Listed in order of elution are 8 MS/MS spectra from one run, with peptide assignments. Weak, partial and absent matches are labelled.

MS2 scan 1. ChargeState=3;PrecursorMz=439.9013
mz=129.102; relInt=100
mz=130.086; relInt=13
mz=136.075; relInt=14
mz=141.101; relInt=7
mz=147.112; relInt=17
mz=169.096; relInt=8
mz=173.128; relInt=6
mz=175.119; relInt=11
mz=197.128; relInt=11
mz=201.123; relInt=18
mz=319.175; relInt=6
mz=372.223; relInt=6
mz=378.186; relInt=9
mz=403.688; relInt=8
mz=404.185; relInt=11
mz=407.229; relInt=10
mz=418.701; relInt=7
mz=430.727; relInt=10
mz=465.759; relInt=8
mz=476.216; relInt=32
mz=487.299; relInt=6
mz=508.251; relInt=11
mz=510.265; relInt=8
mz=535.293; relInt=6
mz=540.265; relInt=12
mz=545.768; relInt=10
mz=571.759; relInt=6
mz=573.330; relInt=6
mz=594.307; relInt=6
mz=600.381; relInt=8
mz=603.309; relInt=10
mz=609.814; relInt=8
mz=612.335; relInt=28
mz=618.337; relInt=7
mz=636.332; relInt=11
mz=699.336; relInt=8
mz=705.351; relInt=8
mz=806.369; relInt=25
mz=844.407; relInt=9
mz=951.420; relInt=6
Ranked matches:
1. VKDLT[Formyl]DDEVKK | outside chance, 35%
Precursor neutral mass: 1316.682 Da
Annotation: 129.102 -> y1-H2O, 130.086 -> y1-NH3, 147.112 -> y1, 545.768 -> y9²⁺, 609.814 -> y10²⁺, 618.337 -> y5, 844.407 -> y7-H2O

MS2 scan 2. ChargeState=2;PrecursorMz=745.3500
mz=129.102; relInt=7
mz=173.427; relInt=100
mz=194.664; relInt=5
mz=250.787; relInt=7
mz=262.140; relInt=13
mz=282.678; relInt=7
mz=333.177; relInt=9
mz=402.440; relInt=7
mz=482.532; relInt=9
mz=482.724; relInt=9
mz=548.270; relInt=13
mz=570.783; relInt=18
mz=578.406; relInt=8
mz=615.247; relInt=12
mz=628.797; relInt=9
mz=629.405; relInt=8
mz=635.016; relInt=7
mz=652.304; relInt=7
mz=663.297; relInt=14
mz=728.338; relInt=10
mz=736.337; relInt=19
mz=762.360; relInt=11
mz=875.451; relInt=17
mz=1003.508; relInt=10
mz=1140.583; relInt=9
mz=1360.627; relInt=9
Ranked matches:
1. AYDHQLVDQSAS[Formyl]K | probable, 90%
Formula: C63H96N18O24 | Bonds covered: 8 of 12 | Precursor neutral mass: 1488.685 Da | Order taken from the database: A1-D3, Q9-S10, S12-K13
Annotation: 129.102 -> y1-H2O, 262.140 -> y2, 333.177 -> y3, 548.270 -> y5, 570.783 -> y10²⁺, 615.247 -> b5, 663.297 -> y6, 728.338 -> b6, 736.337 -> precursor-H2O²⁺, 762.360 -> y7, 875.451 -> y8, 1003.508 -> y9, 1140.583 -> y10

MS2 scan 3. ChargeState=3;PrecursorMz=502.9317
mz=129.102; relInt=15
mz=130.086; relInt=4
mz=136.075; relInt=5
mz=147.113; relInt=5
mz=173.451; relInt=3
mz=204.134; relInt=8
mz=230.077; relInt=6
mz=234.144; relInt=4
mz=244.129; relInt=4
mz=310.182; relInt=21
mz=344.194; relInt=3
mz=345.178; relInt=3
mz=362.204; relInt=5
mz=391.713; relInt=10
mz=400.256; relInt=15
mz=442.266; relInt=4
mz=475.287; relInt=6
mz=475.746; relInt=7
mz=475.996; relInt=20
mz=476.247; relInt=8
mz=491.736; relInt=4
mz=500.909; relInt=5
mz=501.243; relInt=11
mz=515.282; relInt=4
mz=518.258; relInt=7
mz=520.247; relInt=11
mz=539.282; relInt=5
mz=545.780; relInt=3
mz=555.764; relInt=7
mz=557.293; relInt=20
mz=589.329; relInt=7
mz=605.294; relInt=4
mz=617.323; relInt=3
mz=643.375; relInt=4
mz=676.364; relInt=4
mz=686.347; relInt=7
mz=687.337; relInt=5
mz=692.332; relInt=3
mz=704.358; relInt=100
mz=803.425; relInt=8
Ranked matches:
1. KDVVDFVN[Deamidated]NIQSK | probable, 95%
Formula: C66H107N17O23 | Bonds covered: 10 of 12 | Precursor neutral mass: 1505.773 Da | Order taken from the database: K1-D2
Annotation: 129.102 -> y1-H2O, 130.086 -> y1-NH3, 147.113 -> y1, 230.077 -> int(N[Deamidated]N), 234.144 -> y2, 244.129 -> b2, 344.194 -> y3-H2O, 345.178 -> y3-NH3, 362.204 -> y3, 442.266 -> b4, 475.287 -> y4, 475.746 -> y8²⁺, 476.247 -> y8²⁺+i, 539.282 -> b5-H2O, 557.293 -> b5, 589.329 -> y5, 676.364 -> a6, 686.347 -> b6-H2O, 687.337 -> b6-NH3, 704.358 -> b6, 803.425 -> b7

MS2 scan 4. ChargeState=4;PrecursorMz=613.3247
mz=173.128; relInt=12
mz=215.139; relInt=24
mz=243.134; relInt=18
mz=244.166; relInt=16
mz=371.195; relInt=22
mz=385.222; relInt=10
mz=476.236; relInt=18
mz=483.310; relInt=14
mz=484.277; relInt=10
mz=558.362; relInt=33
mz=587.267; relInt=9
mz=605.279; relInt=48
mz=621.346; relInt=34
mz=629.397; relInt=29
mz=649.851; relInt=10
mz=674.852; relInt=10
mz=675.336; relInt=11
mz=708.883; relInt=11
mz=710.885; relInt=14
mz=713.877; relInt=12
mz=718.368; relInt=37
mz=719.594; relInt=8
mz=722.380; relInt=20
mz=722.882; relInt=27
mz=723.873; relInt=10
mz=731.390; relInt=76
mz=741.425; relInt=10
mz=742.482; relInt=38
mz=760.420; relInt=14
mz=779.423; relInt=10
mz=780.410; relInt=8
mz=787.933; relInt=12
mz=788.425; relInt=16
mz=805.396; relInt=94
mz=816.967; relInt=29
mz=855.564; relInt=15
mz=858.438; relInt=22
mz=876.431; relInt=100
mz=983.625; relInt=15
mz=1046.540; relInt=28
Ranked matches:
1. RIDKIN[Deamidated]SVLNSYGIASIEEAEK | favoured, 80%
2. RIDKINSVLN[Deamidated]SYGIASIEEAEK | outside chance, 10%
Precursor neutral mass: 2449.270 Da
Annotation, assuming the first: 215.139 -> int(IE-CO), 243.134 -> int(IE), 385.222 -> b3, 476.236 -> y4, 587.267 -> y5-H2O, 605.279 -> y5, 621.346 -> b11²⁺, 718.368 -> y6, 722.380 -> b13-H2O²⁺, 722.882 -> b13-NH3²⁺, 731.390 -> b13²⁺, 741.425 -> b6, 779.423 -> b14-NH3²⁺, 787.933 -> b14²⁺, 805.396 -> y7, 876.431 -> y8, 1046.540 -> y10

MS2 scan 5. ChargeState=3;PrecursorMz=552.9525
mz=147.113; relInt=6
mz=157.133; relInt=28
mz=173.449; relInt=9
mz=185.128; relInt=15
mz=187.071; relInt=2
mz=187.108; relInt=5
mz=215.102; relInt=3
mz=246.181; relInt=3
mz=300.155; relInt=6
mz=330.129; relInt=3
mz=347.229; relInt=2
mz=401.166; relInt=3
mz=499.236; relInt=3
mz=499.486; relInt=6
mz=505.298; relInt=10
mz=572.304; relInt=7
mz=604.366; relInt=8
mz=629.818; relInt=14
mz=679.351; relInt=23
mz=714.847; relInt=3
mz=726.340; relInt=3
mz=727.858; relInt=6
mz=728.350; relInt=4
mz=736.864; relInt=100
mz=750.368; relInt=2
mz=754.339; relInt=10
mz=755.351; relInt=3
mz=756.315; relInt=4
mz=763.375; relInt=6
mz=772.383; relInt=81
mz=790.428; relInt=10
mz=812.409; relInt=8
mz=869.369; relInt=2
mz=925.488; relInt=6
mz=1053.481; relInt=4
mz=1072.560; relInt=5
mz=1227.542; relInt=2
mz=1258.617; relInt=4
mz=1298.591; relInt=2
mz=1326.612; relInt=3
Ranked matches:
1. LADVDAFLGEVGTTVK with a sodium ion in place of a proton (+21.982 Da); the site is not settled | probable, 90%
Precursor neutral mass: 1655.836 Da
Annotation: 147.113 -> y1, 157.133 -> a2, 185.128 -> b2, 187.071 -> int(AD), 187.108 -> int(DV-CO), 215.102 -> int(DV), 246.181 -> y2, 300.155 -> b3, 330.129 -> int(DVD), 347.229 -> y3, 401.166 -> int(ADVD), 505.298 -> y5, 572.304 -> y11²⁺, 604.366 -> y6, 629.818 -> y12²⁺, 679.351 -> y13²⁺, 727.858 -> y14-H2O²⁺, 728.350 -> y14-NH3²⁺, 736.864 -> y14²⁺, 763.375 -> y15-H2O²⁺, 772.383 -> y15²⁺, 812.409 -> y8, 925.488 -> y9, 1053.481 -> b10, 1072.560 -> y10, 1258.617 -> y12

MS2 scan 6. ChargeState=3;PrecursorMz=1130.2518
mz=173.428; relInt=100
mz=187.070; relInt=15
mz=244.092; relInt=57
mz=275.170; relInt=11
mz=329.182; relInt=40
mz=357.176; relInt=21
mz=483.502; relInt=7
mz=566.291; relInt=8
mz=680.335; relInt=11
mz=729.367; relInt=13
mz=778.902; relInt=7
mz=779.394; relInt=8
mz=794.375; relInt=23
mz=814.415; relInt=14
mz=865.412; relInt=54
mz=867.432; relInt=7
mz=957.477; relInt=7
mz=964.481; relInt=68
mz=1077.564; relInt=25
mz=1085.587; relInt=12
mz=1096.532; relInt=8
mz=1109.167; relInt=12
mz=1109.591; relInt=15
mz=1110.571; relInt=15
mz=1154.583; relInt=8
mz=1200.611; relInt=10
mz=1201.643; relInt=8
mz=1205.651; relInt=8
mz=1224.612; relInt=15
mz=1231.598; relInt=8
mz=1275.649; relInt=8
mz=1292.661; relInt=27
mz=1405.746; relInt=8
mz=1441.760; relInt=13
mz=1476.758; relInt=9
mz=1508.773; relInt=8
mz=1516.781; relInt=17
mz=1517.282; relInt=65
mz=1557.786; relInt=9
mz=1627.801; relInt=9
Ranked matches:
1. DAGIPTFLIDREIN[Deamidated]AEGVAISQIVANNYQGAK | probable, 95%
Formula: C149H238N40O50 | Bonds covered: 16 of 31 | Precursor neutral mass: 3387.734 Da | Order taken from the database: D1-A2, P5-I13, E16-V18, S21-Q22, Y28-Q29, G30-K32
Annotation: 187.070 -> b2, 244.092 -> b3, 275.170 -> y3, 329.182 -> a4, 357.176 -> b4, 566.291 -> y5, 680.335 -> y6, 778.902 -> b14²⁺, 794.375 -> y7, 814.415 -> b15²⁺, 865.412 -> y8, 964.481 -> y9, 1077.564 -> y10, 1292.661 -> y12, 1405.746 -> y13, 1441.760 -> b13, 1476.758 -> y14, 1516.781 -> y28²⁺, 1557.786 -> b29²⁺

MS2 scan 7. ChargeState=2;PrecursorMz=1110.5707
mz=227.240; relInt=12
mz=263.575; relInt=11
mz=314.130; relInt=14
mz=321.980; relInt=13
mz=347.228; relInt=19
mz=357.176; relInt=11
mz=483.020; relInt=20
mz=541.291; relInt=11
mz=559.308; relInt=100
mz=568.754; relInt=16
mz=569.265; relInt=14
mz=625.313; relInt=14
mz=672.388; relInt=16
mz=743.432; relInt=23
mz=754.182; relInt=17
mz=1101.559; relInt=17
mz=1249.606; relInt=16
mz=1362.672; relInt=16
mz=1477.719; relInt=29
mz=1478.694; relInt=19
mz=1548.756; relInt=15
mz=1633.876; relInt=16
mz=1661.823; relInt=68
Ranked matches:
1. [+27.9949]-LYRPFC[+58.0055]AQALIDAIPDTVK | outside chance, 25%
Precursor neutral mass: 2219.127 Da
Annotation: 347.228 -> y3, 541.291 -> y5-H2O, 559.308 -> y5, 568.754 -> b9²⁺, 625.313 -> b10²⁺, 672.388 -> y6, 743.432 -> y7, 1101.559 -> precursor-H2O²⁺, 1249.606 -> b10, 1362.672 -> b11, 1477.719 -> b12, 1548.756 -> b13, 1661.823 -> b14

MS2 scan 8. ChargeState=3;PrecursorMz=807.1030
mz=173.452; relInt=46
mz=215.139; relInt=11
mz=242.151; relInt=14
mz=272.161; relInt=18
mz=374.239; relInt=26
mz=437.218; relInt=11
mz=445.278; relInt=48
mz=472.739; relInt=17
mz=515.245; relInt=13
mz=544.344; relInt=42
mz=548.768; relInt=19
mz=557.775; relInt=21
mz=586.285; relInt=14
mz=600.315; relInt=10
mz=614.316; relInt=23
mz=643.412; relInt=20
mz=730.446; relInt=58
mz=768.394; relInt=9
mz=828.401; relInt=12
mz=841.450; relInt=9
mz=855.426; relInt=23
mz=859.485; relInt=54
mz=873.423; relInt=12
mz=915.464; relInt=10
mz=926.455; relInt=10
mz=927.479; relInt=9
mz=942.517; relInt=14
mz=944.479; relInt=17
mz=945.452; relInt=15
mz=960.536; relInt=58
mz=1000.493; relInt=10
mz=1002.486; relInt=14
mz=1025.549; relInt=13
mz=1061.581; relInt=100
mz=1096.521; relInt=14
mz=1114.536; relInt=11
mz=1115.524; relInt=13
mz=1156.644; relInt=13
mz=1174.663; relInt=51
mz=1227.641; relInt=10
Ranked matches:
1. SALQN[Deamidated]ATSVASTLLTTESVVANIK | probable, 95%
2. SALQ[Deamidated]NATSVASTLLTTESVVANIK | outside chance, 5%
Formula: C103H179N27O39 | Bonds covered: 14 of 23 | Precursor neutral mass: 2418.287 Da | Order taken from the database: S1-L3, Q4-N5, T7-V9, S11-L13, N22-K24
Annotation, assuming the first: 215.139 -> int(TL), 242.151 -> int(LQ), 272.161 -> b3, 374.239 -> y3, 445.278 -> y4, 515.245 -> b5, 544.344 -> y5, 586.285 -> b6, 643.412 -> y6, 730.446 -> y7, 855.426 -> b9-H2O, 859.485 -> y8, 873.423 -> b9, 926.455 -> b10-H2O, 942.517 -> y9-H2O, 944.479 -> b10, 960.536 -> y9, 1061.581 -> y10, 1114.536 -> b12-H2O, 1115.524 -> b12-NH3, 1156.644 -> y11-H2O, 1174.663 -> y11

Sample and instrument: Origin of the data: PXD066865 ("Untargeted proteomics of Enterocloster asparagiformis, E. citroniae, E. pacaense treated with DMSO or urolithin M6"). Study of urolithin metabolism by gut Enterocloster species. Cultures of E. asparagiformis, E. citroniae and E. pacaense were treated with urolithin M6 or DMSO vehicle, and untargeted proteomics was used to find proteins induced by the urolithin, leading to a 10-hydroxy urolithin dehydroxylase operon (uxd). Anaerobic cultures treated 4 h with 50 µM urolithin M6 or DMSO; cells pelleted, PBS-washed, sonicated in Tris/NaCl lysis buffer with protease inhibitors; soluble proteins analysed by untargeted LC-MS/MS on an Orbitrap Fusion. Experimental condition: material: cell lysate; treatment: vehicle (DMSO); time: 4 h. Digested with trypsin. MS/MS acquired on Orbitrap Fusion.